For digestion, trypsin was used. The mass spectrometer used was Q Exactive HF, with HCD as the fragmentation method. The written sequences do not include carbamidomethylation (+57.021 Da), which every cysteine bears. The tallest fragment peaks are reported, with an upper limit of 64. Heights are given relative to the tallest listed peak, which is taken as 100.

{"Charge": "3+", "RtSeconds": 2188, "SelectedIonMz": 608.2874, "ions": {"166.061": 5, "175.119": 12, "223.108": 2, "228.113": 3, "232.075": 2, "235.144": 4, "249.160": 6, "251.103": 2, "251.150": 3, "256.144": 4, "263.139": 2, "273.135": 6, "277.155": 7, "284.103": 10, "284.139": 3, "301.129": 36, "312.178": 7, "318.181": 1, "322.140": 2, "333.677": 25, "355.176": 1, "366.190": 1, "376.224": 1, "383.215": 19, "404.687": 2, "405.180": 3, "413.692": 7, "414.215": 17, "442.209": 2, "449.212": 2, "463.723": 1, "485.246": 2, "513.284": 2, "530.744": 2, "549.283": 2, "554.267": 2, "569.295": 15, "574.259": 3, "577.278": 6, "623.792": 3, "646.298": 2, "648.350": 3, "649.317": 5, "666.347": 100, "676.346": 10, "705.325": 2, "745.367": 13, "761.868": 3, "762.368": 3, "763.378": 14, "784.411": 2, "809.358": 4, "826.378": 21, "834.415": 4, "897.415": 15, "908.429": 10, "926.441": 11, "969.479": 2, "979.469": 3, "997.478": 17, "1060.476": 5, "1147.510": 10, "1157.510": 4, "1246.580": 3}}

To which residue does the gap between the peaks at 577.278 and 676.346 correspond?
The gap comes to 99.068. The residue that fits is valine (V), residue mass 99.068.

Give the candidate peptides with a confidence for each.
- YHLYVSYACPWAHR | 99%

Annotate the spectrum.
y1 (175.119), SY-CO internal (223.108), AC internal (232.075), YV-CO internal (235.144), LY-CO internal (249.160), SY internal (251.103), HL internal (251.150), PW-CO internal (256.144), YV internal (263.139), a2 (273.135), LY internal (277.155), PW internal (284.139), b2 (301.129), y2 (312.178), SYA internal (322.140), y5²⁺ (333.677), PWA internal (355.176), y3-NH3 (366.190), LYV internal (376.224), y3 (383.215), y6-NH3²⁺ (405.180), y6²⁺ (413.692), b3 (414.215), y7²⁺ (449.212), b7²⁺ (463.723), HLYV internal (513.284), y8²⁺ (530.744), a4 (549.283), y4 (569.295), y9²⁺ (574.259), b4 (577.278), y10²⁺ (623.792), a5 (648.350), y5-NH3 (649.317), y5 (666.347), b5 (676.346), y11²⁺ (705.325), b6-H2O (745.367), y12²⁺ (761.868), y12²⁺ 13C (762.368), b6 (763.378), y6-NH3 (809.358), y6 (826.378), y7 (897.415), b7-H2O (908.429), b7 (926.441), a8 (969.479), b8-H2O (979.469), b8 (997.478), y8 (1060.476), y9 (1147.510), b9 (1157.510), y10 (1246.580)